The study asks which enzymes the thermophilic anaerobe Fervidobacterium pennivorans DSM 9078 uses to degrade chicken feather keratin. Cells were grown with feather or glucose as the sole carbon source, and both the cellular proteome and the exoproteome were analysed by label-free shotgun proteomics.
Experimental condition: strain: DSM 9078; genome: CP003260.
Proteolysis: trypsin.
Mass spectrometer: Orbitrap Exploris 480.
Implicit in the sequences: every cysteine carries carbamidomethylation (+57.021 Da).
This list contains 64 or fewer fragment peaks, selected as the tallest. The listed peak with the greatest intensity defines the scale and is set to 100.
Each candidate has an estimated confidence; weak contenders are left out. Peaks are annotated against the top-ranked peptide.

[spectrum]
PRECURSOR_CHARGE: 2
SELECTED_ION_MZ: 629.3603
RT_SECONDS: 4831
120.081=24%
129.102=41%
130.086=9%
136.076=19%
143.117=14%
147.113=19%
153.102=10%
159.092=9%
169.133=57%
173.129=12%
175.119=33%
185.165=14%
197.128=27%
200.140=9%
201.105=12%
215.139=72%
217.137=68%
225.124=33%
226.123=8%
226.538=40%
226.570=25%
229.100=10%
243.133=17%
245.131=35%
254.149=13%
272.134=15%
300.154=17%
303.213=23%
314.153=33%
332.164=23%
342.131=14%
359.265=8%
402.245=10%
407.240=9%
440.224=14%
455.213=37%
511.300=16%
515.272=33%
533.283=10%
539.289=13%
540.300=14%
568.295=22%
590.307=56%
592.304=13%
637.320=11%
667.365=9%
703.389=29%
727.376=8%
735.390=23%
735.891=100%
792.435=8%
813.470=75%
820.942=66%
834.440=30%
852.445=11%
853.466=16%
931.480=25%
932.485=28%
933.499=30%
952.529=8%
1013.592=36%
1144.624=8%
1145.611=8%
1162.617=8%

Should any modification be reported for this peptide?
Negative.

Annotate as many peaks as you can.
y7	813.470
a2	217.137
y1-H2O	129.102
internal IPDE	455.213
y9	1013.592
b2	245.131
b3-H2O	314.153
b3	332.164
internal PDELI	568.295
y1	147.113
internal PDE	342.131
y1-NH3	130.086
y7++	407.240
internal PDELIV	667.365
y10	1144.624
y3	359.265

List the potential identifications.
{"IMSIPDELIVK": "near certain"}
Likely co-fragmented peptide: ELGLPARDVPMIGMINR, 3+, precursor 628.01. Ions: y1 175.119, b2 243.133, b3 300.154, y3 402.245, y4 533.283, y5 590.307, y6 703.389, y8 931.480